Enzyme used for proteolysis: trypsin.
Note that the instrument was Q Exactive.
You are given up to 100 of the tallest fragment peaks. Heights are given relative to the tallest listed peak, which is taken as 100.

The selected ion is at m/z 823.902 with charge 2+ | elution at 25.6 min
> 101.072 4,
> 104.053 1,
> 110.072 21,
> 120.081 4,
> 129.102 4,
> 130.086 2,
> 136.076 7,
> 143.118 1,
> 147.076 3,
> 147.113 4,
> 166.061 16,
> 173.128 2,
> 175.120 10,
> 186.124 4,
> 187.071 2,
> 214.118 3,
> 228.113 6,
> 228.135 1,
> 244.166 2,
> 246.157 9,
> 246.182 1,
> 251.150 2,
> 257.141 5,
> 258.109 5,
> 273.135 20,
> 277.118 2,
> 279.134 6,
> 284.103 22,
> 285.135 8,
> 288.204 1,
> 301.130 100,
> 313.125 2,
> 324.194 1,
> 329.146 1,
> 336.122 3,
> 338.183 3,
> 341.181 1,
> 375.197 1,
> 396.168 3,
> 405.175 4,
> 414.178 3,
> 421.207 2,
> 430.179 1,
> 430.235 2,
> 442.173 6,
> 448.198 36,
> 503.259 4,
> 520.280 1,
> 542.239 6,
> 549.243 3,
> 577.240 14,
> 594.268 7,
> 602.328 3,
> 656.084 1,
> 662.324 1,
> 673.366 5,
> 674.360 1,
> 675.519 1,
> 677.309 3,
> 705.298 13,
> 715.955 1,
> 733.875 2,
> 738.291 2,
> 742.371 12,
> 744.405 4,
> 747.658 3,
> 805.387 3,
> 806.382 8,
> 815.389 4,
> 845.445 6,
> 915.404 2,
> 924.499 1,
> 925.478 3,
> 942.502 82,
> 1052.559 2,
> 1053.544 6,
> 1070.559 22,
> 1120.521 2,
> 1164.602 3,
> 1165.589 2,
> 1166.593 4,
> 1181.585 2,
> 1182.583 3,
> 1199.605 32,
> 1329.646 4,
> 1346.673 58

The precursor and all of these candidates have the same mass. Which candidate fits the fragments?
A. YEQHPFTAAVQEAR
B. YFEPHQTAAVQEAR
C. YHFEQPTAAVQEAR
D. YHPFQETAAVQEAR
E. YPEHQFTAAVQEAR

The answer is C.

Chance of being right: 99%
Labelled peaks:
| m/z | ion |
|---|---|
| 301.130 | b2 |
| 942.502 | y9 |
| 1346.673 | y12 |
| 448.198 | b3 |
| 1199.605 | y11 |
| 1070.559 | y10 |
| 110.072 | H immonium |
| 273.135 | a2 |
| 577.240 | b4 |
| 705.298 | b5 |
| 742.371 | y13²⁺ |
| 175.120 | y1 |
| 246.157 | y2 |
| 285.135 | HF internal |
| 136.076 | Y immonium |
| 1053.544 | y10-NH3 |
| 845.445 | y8 |
| 542.239 | HFEQ internal |
| 257.141 | HF-CO internal |
| 258.109 | EQ internal |
| 673.366 | y6 |
| 120.081 | F immonium |
| 503.259 | y4 |
| 405.175 | FEQ internal |
| 744.405 | y7 |
| 1329.646 | y12-NH3 |
| 101.072 | Q immonium |
| 815.389 | precursor-NH3²⁺ |
| 549.243 | a4 |
| 414.178 | HFE internal |
| 677.309 | a5 |
| 396.168 | HFE-H2O internal |
| 602.328 | y5 |
| 925.478 | y9-NH3 |
| 1182.583 | y11-NH3 |
| 1181.585 | y11-H2O |
| 1052.559 | y10-H2O |
| 277.118 | FE internal |
| 375.197 | y3 |
| 329.146 | QEA internal |
| 341.181 | PTAA internal |
| 924.499 | y9-H2O |
| 228.135 | VQ internal |